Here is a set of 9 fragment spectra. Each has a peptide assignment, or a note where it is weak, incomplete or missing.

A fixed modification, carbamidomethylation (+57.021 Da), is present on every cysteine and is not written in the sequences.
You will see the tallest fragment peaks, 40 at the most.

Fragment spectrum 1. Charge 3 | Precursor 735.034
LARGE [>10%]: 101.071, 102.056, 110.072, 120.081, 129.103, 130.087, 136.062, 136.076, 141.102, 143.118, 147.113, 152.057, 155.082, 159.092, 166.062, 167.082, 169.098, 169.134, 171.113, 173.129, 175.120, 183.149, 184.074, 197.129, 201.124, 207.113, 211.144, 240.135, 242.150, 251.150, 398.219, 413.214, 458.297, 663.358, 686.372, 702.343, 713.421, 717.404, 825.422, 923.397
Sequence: KREPTEAQLQVPVEQQS[+79.9663]R (low, 60%)
Observed mass: 2202.080 Da
Fragment assignments: y1 175.120; y7 923.397; y7-98 825.422; y7-98^2 413.214; immonium Q 101.071; immonium E 102.056

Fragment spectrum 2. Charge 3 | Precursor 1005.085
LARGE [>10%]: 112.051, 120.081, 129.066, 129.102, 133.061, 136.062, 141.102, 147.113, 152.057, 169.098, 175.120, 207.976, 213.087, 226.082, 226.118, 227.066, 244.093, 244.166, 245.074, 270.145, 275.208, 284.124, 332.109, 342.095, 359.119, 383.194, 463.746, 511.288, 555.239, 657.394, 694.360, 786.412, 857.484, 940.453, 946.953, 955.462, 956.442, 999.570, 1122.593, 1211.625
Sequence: DQDES[+79.9663]PATESTEDVSMPDAAAEPVADKK (low, 50%); else DQDESPATESTEDVS[+79.9663]MPDAAAEPVADKK (very low, 15%); else DQDESPAT[+79.9663]ESTEDVSMPDAAAEPVADKK (very low, 10%); else DQDESPATES[+79.9663]TEDVSMPDAAAEPVADKK (very low, 10%)
Observed mass: 3012.233 Da
Fragment assignments for the leading candidate: y1 147.113; y2 275.208; y6 657.394; y12 1211.625; b2 244.093; b3 359.119; y1-18 129.102; b2-18 226.082; b2-17 227.066; b3-17 342.095; internal PAT 270.145; internal PDA 284.124; internal PVAD 383.194; internal PVADK 511.288; internal PDAAAE 555.239

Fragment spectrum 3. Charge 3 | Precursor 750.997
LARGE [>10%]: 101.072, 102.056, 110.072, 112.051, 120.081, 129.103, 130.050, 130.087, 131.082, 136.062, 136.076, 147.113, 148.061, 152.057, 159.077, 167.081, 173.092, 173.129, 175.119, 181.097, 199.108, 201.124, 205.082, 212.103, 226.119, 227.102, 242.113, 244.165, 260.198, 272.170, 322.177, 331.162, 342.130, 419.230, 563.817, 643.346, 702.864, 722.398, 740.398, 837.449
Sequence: ASATPESGNTESTT[+79.9663]PPPPHHR (very low, 30%); else ASATPES[+79.9663]GNTESTTPPPPHHR (very low, 20%); else ASATPESGNTES[+79.9663]TTPPPPHHR (very low, 20%); else ASATPESGNT[+79.9663]ESTTPPPPHHR (very low, 10%)
Observed mass: 2249.969 Da
Fragment assignments for the leading candidate: y1 175.119; y5 643.346; y5^2 322.177; y6 740.398; y7 837.449; y7^2 419.230; b2 159.077; b4 331.162; b3-18 212.103; a2 131.082; immonium E 102.056; immonium H 110.072

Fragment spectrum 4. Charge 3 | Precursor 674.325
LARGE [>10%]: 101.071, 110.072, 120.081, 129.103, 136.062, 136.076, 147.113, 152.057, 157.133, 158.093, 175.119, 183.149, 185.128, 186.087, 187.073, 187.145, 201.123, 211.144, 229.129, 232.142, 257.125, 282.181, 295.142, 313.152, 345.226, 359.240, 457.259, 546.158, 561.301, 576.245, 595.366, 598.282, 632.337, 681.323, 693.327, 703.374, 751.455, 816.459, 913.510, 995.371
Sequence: EST[+79.9663]PSQVADLPLAASDLAR (low, 45%); else ESTPS[+79.9663]QVADLPLAASDLAR (very low, 25%); else ES[+79.9663]TPSQVADLPLAASDLAR (very low, 20%)
Observed mass: 2019.953 Da
Fragment assignments for the leading candidate: y1 175.119; y3 359.240; y5 561.301; y6 632.337; y7 703.374; y8 816.459; y9 913.510; y9^2 457.259; b9 995.371; y1-17 158.093; y2-17 229.129; internal LA-28 157.133; internal LP-28 183.149; internal LA 185.128; internal AD 187.073; internal LP 211.144; internal PLA 282.181; internal PSQ-18 295.142; internal PSQ 313.152; internal PSQVAD 598.282; immonium Q 101.071

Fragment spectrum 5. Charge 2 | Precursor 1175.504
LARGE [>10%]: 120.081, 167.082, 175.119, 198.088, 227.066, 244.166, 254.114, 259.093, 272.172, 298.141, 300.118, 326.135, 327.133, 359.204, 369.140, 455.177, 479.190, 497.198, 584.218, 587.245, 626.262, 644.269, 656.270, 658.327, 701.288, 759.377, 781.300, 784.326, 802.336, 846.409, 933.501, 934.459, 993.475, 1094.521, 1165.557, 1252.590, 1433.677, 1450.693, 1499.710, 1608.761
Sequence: GAS[+79.9663]PSDFGTPTSATFSTGQNSPR (high, 85%); else GASPS[+79.9663]DFGTPTSATFSTGQNSPR (very low, 15%)
Monoisotopic mass: 2348.9910 Da
Explained intensity: 50%
Observed mass: 2348.993 Da
Residues the ladder does not order: G1-F7, G8-T9, P10-T11, G18-N20
Fragment assignments for the leading candidate: y1 175.119; y2 272.172; y3 359.204; y6 658.327; y7 759.377; y8 846.409; y9 993.475; y10 1094.521; y11 1165.557; y12 1252.590; y14 1450.693; y16 1608.761; y14-17 1433.677; b3-98 198.088; b6-98 497.198; b7-98 644.269; b8-98 701.288; b9-98 802.336; internal PSD 300.118; immonium F 120.081

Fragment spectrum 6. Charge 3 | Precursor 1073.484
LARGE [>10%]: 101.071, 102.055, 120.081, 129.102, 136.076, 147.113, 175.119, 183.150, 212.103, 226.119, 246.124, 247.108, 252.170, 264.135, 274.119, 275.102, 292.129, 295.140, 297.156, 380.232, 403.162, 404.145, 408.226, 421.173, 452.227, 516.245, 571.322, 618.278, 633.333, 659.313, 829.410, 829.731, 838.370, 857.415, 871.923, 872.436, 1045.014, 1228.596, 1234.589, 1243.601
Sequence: QYELTPNADMSKPSSRPTS[+79.9663]PLPSSDYNR (low, 45%); else QYELTPNADMSKPS[+79.9663]SRPTSPLPSSDYNR (very low, 20%); else QYELTPNADMSKPSS[+79.9663]RPTSPLPSSDYNR (very low, 15%); else QYELTPNADMSKPSSRPT[+79.9663]SPLPSSDYNR (very low, 5%)
Observed mass: 3217.430 Da
Fragment assignments for the leading candidate: y1 175.119; y3 452.227; y7 838.370; b2 292.129; b3 421.173; y16-98^2 871.923; y19-98^2 1045.014; y23-98^2 1243.601; b2-18 274.119; b2-17 275.102; b3-18 403.162; b3-17 404.145; b4-18 516.245; b5-17 618.278; a1 101.071; a2 264.135; internal PN 212.103; immonium E 102.055; immonium Y 136.076

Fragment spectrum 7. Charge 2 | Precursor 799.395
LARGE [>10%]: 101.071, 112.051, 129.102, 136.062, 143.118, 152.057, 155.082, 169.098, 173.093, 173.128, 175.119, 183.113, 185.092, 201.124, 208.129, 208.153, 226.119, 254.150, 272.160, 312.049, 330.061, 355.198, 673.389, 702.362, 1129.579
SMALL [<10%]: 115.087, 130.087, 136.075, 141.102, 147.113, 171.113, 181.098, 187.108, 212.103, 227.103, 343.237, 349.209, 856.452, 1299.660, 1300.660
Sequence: VTAVTTANS[+79.9663]PNLTTK (high, 90%)
Monoisotopic mass: 1596.7760 Da
Explained intensity: 32%
Observed mass: 1596.775 Da
Residues the ladder does not order: V1-T2, V4-S9, P10-L12
Fragment assignments: y1 147.113; y3 349.209; y6 673.389; b2 201.124; b3 272.160; y1-18 129.102; y1-17 130.087; y8-98 856.452; y11-98 1129.579; b2-18 183.113; b3-18 254.150; a2 173.128

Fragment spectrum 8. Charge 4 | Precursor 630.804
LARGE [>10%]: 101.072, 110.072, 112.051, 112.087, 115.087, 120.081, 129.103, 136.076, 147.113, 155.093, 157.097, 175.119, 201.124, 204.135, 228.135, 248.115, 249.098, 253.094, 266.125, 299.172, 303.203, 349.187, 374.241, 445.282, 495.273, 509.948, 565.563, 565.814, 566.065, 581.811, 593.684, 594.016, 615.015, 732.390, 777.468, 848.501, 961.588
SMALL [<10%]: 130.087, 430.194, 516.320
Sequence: HQPPAT[+79.9663]PGREHTSALQDTAAAVGK (moderate, 70%); else HQPPATPGREHTS[+79.9663]ALQDTAAAVGK (very low, 15%); else HQPPATPGREHT[+79.9663]SALQDTAAAVGK (very low, 5%)
Observed mass: 2519.187 Da
Fragment assignments for the leading candidate: y1 147.113; y2 204.135; y3 303.203; y4 374.241; y5 445.282; y6 516.320; y8 732.390; b2 266.125; b11^3 430.194; y1-18 129.103; y1-17 130.087; b2-18 248.115; b2-17 249.098; internal AVG 228.135; internal AAVG 299.172; immonium Q 101.072; immonium H 110.072; immonium R-17 112.087

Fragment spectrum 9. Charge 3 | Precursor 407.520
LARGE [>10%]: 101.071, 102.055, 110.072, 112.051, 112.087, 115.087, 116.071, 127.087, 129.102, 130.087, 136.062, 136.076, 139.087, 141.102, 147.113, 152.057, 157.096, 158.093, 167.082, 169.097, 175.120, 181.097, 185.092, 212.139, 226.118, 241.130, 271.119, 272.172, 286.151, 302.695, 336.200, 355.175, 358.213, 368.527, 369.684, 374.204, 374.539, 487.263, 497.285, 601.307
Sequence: TRAQS[+79.9663]PSHTR (very low, 30%); else TTS[+79.9663]IHNPQSR (very low, 20%); else TRAQSPS[+79.9663]HTR (very low, 15%)
Observed mass: 1219.538 Da
Fragment assignments for the leading candidate: y1 175.120; y1-17 158.093; b2-17 241.130; immonium Q 101.071; immonium H 110.072; immonium R-17 112.087

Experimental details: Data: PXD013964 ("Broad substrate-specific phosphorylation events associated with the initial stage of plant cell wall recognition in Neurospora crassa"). The sample was taken from Neurospora crassa. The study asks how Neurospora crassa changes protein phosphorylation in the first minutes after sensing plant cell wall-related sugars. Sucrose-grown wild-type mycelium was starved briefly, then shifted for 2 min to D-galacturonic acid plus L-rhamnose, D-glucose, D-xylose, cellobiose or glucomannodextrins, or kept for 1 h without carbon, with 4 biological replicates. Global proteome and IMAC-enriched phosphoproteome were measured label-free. The enzyme used for digestion was trypsin. Recorded on Q Exactive.